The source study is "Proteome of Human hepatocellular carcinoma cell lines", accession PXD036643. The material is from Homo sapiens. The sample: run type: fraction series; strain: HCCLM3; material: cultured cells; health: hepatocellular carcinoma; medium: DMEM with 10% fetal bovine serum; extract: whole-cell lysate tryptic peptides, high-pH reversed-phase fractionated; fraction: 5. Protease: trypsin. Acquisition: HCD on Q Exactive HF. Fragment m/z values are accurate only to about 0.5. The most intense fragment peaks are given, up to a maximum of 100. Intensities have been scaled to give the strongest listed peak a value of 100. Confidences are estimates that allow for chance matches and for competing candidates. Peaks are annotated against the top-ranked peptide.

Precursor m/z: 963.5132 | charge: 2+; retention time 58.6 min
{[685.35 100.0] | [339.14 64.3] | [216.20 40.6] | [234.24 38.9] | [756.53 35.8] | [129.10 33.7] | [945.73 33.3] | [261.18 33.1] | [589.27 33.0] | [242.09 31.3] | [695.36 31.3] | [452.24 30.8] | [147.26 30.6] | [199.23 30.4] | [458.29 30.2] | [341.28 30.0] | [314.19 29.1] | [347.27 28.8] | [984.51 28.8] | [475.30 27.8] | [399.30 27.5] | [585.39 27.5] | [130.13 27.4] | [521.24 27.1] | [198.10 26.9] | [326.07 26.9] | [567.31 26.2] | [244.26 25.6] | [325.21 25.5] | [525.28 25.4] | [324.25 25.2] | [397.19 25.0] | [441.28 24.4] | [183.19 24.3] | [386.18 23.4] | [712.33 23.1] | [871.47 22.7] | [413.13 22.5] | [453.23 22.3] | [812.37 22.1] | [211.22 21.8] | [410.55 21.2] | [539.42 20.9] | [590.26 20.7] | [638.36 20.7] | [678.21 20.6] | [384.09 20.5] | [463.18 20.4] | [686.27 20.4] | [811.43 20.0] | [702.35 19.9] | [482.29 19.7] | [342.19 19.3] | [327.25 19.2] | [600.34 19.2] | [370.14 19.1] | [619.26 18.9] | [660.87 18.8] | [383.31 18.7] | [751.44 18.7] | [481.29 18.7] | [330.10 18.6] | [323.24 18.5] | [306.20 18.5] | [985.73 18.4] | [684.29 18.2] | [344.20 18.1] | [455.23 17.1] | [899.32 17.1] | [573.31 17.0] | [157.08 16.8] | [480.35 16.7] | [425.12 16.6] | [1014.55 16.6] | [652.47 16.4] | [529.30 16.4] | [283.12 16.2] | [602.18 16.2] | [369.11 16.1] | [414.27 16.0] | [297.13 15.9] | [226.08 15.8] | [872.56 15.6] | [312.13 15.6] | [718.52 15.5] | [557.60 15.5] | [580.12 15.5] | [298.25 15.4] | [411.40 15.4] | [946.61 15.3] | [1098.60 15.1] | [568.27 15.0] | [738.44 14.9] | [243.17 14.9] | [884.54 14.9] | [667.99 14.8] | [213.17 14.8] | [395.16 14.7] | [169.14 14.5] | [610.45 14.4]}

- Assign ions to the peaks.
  {"147.26": "y1", "234.24": "y2", "347.27": "y3", "475.30": "y4", "685.35": "y6", "756.53": "y7", "871.47": "y8", "216.20": "b2", "344.20": "b3", "129.10": "y1-18", "458.29": "y4-17", "198.10": "b2-18", "383.31": "b4-18", "712.33": "b7-18", "811.43": "b8-18", "812.37": "b8-17", "702.35": "a7", "686.27": "y6 13C", "872.56": "y8 13C"}

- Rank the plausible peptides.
  QSQGNSQVLLDAPIQLSK [very strong, 99%]

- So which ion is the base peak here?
  For m/z 685.35, the assignment is y6: the last 6 residues (PIQLSK), charge 1+.